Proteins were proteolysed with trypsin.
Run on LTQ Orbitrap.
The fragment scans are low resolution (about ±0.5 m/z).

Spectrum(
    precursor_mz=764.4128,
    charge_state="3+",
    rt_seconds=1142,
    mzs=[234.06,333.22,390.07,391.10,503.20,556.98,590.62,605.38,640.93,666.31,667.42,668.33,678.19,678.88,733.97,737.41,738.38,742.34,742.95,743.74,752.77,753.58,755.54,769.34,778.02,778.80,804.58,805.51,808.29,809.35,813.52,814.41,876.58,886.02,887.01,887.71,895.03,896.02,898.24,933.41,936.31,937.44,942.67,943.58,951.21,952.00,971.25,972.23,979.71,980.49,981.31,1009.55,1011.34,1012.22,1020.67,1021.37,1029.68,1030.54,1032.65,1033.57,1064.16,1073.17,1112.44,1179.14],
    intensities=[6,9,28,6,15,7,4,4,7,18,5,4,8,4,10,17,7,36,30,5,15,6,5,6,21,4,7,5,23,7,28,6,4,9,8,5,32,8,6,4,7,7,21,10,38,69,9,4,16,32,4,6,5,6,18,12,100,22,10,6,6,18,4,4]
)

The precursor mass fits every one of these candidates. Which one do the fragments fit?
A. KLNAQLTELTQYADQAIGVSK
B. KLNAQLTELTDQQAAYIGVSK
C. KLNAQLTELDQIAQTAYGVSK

Candidate B: KLNAQLTELTDQQAAYIGVSK.

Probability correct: 99%
Annotated peaks: 1029.68 = b19^2, 952.00 = b17^2, 742.34 = b13^2, 980.49 = b18^2, 895.03 = b16^2, 390.07 = y4, 813.52 = b15^2, 808.29 = y8, 778.02 = b14^2, 942.67 = b17-H2O^2, 666.31 = y6, 1073.17 = b20^2 or y20-H2O^2, 1020.67 = b19-H2O^2, 737.41 = y7, 752.77 = y14-H2O^2, 503.20 = y5, 886.02 = b16-H2O^2, 333.22 = y3, 678.19 = b12^2, 556.98 = b10^2, 809.35 = y8 iso1, 738.38 = y7 iso1, 936.31 = y9, 640.93 = y12^2, 234.06 = y2, 391.10 = y4 iso1, 769.34 = b7, 898.24 = b8, 667.42 = y6 iso1, 1011.34 = b9, 1112.44 = b10